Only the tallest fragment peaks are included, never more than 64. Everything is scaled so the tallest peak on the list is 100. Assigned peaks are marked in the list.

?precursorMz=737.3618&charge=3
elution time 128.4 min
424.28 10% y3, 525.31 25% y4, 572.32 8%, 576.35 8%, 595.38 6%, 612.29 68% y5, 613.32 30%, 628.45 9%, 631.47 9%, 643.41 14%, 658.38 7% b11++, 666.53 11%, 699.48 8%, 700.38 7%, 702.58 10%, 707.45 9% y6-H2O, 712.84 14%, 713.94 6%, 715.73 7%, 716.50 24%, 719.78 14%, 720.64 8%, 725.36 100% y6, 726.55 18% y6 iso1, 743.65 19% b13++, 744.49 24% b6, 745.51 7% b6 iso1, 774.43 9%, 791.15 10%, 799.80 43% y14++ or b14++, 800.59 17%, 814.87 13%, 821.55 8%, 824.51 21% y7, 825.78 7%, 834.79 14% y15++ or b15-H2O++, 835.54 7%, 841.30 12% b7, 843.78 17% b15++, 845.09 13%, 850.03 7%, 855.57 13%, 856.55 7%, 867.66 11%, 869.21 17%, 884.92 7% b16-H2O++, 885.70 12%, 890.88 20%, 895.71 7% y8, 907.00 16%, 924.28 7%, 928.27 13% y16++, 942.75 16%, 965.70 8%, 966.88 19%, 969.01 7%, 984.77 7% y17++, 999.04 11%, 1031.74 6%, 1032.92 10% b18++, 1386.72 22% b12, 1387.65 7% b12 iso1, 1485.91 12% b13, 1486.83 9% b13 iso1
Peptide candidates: {"LELWAMPTEDEAVISTYNK": "99%"}
Modifications: none
Molecular formula: C99H152N22O33S
Theoretical neutral mass: 2209.0613 Da
Intensity explained: 52%
Backbone bonds with an ion: 11 of 18
Protein: Protein/nucleic acid deglycase HchA (hchA, A6QEK3)
Species: Staphylococcus aureus
Observed mass: 2209.064 Da
Residues the ladder does not order: L1-E2, W4-M6, T8-E11, Y17-N18

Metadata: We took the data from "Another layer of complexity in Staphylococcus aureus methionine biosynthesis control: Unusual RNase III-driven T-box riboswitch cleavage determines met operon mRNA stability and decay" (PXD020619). Material from Staphylococcus aureus subsp. aureus str. Newman was analysed. Proteins were subjected to digestion with trypsin. Precursors were fragmented using CID. Fragments were measured at unit resolution, so match them within 0.5 m/z.